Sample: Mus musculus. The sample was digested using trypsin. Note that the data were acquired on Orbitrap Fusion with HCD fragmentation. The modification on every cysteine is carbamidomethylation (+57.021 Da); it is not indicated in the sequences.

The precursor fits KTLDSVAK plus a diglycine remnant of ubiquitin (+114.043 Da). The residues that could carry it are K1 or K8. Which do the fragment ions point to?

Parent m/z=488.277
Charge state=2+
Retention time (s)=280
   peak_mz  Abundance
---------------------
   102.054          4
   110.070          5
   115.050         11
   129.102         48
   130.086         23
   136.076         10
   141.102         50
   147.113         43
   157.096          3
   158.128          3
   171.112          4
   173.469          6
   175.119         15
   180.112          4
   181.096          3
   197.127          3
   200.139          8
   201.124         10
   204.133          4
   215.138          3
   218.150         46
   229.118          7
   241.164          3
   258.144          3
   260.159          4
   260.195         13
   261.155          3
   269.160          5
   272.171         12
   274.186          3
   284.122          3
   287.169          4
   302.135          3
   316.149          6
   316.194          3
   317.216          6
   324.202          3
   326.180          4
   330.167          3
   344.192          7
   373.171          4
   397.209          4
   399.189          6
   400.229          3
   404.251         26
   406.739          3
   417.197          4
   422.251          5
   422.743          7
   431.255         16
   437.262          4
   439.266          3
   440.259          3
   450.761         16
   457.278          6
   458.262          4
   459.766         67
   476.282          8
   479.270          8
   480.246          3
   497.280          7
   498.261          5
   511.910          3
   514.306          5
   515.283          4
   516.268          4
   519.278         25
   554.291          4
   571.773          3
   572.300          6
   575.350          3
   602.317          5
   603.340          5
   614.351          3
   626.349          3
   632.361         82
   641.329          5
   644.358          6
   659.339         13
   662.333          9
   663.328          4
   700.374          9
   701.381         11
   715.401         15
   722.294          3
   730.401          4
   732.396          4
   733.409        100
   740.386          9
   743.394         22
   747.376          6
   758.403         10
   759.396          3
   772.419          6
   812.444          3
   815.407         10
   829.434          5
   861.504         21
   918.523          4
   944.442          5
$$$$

Evidence: y2 at 218.150, y6 at 632.361 and y7 at 733.409. Fits K1. Does not fit K8. Modified at K1: K[GG]TLDSVAK.

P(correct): 0.99
Assignments: 129.102 [y1-H2O], 130.086 [y1-NH3], 147.113 [y1], 171.112 [internal VA], 197.127 [internal TL-H2O], 200.139 [y2-H2O], 201.124 [y2-NH3], 215.138 [internal TL], 218.150 [y2], 229.118 [internal LD], 258.144 [internal SVA], 284.122 [internal DSV-H2O], 302.135 [internal DSV], 316.149 [internal LDS], 316.194 [a2], 317.216 [y3], 326.180 [b2-H2O], 330.167 [b5++], 344.192 [b2], 373.171 [internal DSVA], 404.251 [y4], 417.197 [internal TLDS], 439.266 [b3-H2O], 457.278 [b3], 479.270 [parent-H2O++], 519.278 [y5], 554.291 [b4-H2O], 572.300 [b4], 614.351 [y6-H2O], 632.361 [y6], 641.329 [b5-H2O], 659.339 [b5], 715.401 [y7-H2O], 733.409 [y7], 740.386 [b6-H2O], 758.403 [b6], 829.434 [b7]